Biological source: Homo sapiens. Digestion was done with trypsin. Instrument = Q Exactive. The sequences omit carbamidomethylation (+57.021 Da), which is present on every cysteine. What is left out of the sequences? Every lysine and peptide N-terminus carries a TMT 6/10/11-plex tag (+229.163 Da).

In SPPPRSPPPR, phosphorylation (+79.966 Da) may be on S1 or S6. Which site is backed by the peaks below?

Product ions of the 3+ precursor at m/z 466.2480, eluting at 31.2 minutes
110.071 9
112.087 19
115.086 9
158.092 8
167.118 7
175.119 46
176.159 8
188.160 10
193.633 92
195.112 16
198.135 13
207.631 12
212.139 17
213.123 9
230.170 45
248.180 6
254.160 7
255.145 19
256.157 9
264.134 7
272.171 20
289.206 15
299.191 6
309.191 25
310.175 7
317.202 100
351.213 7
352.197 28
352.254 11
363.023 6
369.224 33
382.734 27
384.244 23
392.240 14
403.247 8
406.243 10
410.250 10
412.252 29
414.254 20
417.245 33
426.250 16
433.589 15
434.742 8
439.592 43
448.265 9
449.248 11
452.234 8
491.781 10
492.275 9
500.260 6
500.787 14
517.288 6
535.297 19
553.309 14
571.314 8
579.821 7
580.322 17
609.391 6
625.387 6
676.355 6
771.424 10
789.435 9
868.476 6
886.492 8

On the basis of b1 at 317.202, b5++ at 382.734 and b2 at 414.254, the site that fits is S6, not S1. The location is S6: SPPPRS[+79.9663]PPPR.

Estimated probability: 95%
Annotated peaks: 112.087 [imm R-NH3] | 158.092 [y1-NH3] | 175.119 [y1] | 230.170 [whole tag] | 254.160 [y2-H2O] | 255.145 [y2-NH3] | 272.171 [y2] | 289.206 [a1] | 317.202 [b1] | 351.213 [y3-H2O] | 352.197 [y3-NH3] | 369.224 [y3] | 382.734 [b5++] | 414.254 [b2] | 417.245 [b6-H3PO4++] | 433.589 [prec-H3PO4+++] | 448.265 [y4-H2O] | 449.248 [y4-NH3] | 491.781 [y9-H3PO4++] | 535.297 [y5-H3PO4]